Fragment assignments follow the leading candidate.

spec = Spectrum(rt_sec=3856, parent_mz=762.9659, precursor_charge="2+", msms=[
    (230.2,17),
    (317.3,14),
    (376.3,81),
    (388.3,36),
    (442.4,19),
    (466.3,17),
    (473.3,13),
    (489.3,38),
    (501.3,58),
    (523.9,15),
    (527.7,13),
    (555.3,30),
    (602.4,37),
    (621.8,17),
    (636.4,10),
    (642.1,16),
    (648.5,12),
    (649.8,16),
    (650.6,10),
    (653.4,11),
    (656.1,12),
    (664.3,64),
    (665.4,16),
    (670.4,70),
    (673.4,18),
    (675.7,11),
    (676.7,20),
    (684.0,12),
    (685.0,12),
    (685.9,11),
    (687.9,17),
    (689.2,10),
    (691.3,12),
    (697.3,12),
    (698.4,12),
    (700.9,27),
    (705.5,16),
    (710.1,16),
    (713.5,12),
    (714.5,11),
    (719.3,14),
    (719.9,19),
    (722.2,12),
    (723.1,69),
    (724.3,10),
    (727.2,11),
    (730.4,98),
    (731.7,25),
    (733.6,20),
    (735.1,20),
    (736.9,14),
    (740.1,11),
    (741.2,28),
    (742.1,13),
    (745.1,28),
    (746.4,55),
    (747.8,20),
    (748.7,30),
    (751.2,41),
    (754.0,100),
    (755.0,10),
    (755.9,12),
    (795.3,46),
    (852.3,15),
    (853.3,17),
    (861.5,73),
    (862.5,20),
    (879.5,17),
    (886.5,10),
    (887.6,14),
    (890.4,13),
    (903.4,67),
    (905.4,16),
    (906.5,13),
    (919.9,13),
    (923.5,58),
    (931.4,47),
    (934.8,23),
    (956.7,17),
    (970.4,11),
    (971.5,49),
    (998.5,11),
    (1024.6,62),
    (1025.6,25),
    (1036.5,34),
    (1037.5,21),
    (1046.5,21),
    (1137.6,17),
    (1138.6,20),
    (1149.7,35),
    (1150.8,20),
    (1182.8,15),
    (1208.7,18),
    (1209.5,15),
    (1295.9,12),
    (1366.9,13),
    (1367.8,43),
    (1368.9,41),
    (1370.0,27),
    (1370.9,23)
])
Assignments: y1 (376.3) | y2 (489.3) | y3 (602.4) | y4 (673.4) | y5 (730.4) | y6 (861.5) | y7 (1024.6) | y8 (1137.6) | y9 (1208.7) | b1 (317.3) | b2 (388.3) | b3 (501.3) | b4 (664.3) | b5 (795.3) | b6 (852.3) | b7 (923.5) | b8 (1036.5) | b9 (1149.7) | y5-NH3 (713.5) | b7-H2O (905.4) | a3 (473.3) | a4 (636.4) | precursor-H2O++ (754.0) | b4 isotope (665.4) | y6 isotope (862.5) | y7 isotope (1025.6) | b8 isotope (1037.5) | b9 isotope (1150.8) | y9 isotope (1209.5)
Rank 1: [TMT6plex]-SALYMGALIK[TMT6plex]
Posterior probability: 99%
Other candidates: none found
Elemental formula: C65[13C]8H123N13[15N]2O17S; Matched intensity: 42%; Bond coverage: 9 of 9; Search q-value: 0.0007; Measured neutral mass: 1523.917 Da; Termini: one end was not made by the enzyme

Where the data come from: Sample species: Homo sapiens. Experimental condition: material: cells (streptavidin-enriched proximity-labeled proteins); genotype: doxycycline-inducible AT1R-APEX overexpression; extract: biotin-streptavidin enrichment; method: TMT multiplexed labeling, Orbitrap. Proteolytic enzyme: trypsin. The peptide ions were fragmented by CID. Fragment tolerance: 0.5 m/z.